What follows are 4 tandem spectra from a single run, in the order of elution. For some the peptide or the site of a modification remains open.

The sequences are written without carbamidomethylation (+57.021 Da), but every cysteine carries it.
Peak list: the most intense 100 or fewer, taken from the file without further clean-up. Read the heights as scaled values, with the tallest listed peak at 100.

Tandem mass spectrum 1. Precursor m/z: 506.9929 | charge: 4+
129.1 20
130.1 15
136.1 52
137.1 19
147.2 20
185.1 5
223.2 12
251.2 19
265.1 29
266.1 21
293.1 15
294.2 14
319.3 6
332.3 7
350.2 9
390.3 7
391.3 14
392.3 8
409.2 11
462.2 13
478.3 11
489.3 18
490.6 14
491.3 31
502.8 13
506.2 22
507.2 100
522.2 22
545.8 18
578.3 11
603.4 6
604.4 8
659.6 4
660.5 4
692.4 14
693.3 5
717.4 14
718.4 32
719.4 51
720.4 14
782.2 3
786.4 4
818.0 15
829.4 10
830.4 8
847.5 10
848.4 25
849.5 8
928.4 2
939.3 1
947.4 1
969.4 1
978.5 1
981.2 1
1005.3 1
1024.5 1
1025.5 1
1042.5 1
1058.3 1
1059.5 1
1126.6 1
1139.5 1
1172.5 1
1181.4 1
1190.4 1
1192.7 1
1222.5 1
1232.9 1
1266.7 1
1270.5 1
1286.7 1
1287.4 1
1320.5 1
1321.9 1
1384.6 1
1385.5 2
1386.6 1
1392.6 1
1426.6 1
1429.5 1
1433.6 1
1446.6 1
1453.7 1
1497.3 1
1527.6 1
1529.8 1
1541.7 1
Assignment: HLVENNKDM(+15.99)VHDDAPFK
Conf.: 90%
What each peak is: 522.2 (b13+++), 129.1 (y1-H2O), 147.2 (y1), 251.2 (b2), 545.8 (b14+++), 818.0 (b14++), 391.3 (y3), 692.4 (y6), 502.8 (precursor-H2O++++), 462.2 (y4), 223.2 (a2), 578.3 (b15+++), 829.4 (y7), 350.2 (b3), 332.3 (b3-H2O), 693.3 (y6 iso1), 659.6 (y11++), 782.2 (b13++), 928.4 (y8)

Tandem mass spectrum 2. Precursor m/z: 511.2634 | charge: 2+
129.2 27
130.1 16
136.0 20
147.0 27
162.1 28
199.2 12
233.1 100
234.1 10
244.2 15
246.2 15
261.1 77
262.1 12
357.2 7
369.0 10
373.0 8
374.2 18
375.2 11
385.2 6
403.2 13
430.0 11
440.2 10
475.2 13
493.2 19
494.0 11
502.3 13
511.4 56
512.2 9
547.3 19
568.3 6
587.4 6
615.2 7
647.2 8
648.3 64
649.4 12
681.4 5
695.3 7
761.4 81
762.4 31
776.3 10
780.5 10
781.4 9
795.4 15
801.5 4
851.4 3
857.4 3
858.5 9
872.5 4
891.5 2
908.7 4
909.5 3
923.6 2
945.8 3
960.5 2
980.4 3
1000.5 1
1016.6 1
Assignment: none found

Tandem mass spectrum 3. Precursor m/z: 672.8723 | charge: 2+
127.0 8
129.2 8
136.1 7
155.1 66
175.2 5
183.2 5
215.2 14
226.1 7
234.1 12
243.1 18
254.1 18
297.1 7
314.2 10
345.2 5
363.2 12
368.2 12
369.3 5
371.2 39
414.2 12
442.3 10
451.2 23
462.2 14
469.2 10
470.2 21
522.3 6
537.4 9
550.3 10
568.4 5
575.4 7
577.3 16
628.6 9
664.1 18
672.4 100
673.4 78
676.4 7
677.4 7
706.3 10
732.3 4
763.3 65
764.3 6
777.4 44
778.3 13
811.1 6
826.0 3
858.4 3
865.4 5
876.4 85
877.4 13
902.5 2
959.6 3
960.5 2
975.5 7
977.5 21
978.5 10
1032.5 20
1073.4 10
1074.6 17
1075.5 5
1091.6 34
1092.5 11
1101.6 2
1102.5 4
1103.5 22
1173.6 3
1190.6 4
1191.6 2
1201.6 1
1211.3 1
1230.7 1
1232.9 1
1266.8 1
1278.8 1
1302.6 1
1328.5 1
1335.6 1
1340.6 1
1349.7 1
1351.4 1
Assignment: (+26.02)-AGVNTVTTLVESK
Conf.: 85%
What each peak is: 876.4 (y8), 155.1 (b2), 777.4 (y7), 1091.6 (y10), 451.2 (b5-H2O), 977.5 (y9), 664.1 (precursor-H2O++), 254.1 (b3), 1074.6 (y10-NH3), 462.2 (y4), 778.3 (y7 iso1), 877.4 (y8 iso1), 234.1 (y2), 368.2 (b4), 363.2 (y3), 1092.5 (y10 iso1), 469.2 (b5), 550.3 (b6-H2O), 978.5 (y9 iso1), 537.4 (y10-H2O++), 127.0 (a2), 676.4 (y6), 226.1 (a3), 575.4 (y5), 345.2 (y3-H2O), 568.4 (b6), 865.4 (b9-H2O), 1075.5 (y10-NH3 iso1), 1190.6 (y11), 858.4 (y8-H2O), 1173.6 (y11-NH3), 959.6 (y9-H2O), 1191.6 (y11 iso1), 1230.7 (y12-NH3)

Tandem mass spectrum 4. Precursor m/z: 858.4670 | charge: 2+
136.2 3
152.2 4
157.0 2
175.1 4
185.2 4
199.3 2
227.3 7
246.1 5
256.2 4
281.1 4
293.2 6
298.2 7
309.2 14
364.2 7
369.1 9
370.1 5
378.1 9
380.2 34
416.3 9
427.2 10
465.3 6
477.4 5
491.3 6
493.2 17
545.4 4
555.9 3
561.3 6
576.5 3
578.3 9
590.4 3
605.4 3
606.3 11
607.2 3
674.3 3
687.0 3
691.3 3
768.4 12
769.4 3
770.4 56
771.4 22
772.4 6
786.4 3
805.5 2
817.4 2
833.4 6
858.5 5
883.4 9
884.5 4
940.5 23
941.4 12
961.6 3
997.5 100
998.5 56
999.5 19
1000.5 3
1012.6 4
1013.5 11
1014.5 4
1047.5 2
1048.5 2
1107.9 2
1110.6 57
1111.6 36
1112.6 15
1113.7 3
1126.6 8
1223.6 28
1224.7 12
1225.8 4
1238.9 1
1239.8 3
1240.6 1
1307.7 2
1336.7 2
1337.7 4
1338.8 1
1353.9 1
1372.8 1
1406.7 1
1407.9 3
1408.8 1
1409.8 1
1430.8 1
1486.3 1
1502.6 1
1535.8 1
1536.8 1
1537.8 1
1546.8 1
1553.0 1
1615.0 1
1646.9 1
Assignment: none found

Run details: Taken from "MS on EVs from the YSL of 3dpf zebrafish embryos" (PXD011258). Species sampled: Danio rerio. The study characterises extracellular vesicles (exosomes) in zebrafish using CD63-pHluorin as a marker. EVs from cultured zebrafish fibroblasts were profiled first. Then EVs from dissociated 3 dpf embryos expressing CD63-pHluorin in the yolk syncytial layer were enriched by GFP-trap and compared with a background pull-down from non-expressing control embryos. Conditions of this sample: material: extracellular vesicles. enzyme=trypsin. Recorded with HCD fragmentation (instrument: LTQ Orbitrap). Expect fragment mass errors of up to 0.5 m/z.